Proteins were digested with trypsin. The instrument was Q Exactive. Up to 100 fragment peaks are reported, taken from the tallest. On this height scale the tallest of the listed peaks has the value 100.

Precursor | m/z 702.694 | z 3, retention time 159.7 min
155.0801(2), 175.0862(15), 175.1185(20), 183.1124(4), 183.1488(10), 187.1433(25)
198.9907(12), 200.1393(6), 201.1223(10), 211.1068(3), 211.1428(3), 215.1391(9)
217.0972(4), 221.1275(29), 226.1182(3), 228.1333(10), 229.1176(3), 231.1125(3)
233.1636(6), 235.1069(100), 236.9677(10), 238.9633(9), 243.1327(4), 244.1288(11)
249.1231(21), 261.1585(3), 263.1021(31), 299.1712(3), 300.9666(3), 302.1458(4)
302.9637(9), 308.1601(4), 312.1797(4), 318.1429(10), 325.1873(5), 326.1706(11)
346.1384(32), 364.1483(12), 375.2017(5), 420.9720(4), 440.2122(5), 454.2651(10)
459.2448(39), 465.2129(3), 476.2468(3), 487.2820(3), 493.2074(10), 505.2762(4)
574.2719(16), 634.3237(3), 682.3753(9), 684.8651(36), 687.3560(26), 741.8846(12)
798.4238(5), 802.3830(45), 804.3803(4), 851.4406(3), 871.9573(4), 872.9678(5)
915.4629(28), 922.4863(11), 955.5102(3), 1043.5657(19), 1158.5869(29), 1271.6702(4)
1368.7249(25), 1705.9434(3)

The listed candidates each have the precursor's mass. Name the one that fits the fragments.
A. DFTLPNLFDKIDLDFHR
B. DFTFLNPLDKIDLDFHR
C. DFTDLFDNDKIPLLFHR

B.

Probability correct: 0.99
Fragment matches:
175.12 y1
312.18 y2
459.24 y3
574.27 y4
687.36 y5
802.38 y6
915.46 y7
1043.57 y8
1158.59 y9
1271.67 y10
1368.72 y11
684.87 y11++
741.88 y12++
798.42 y13++
871.96 y14++
922.49 y15++
263.10 b2
364.15 b3
346.14 b3-H2O
493.21 b4-H2O
235.11 a2
183.15 internal-PL-CO
200.14 internal-LN-CO
201.12 internal-LD-CO
211.14 internal-PL
221.13 internal-FT-CO
228.13 internal-LN
229.12 internal-LD
231.11 internal-FT-H2O
233.16 internal-FL-CO
244.13 internal-DK
249.12 internal-FT
261.16 internal-FL
325.19 internal-LNP
326.17 internal-PLD
375.20 internal-FLN
440.21 internal-NPLD
454.27 internal-PLDK
476.25 internal-TFLN
682.38 internal-PLDKID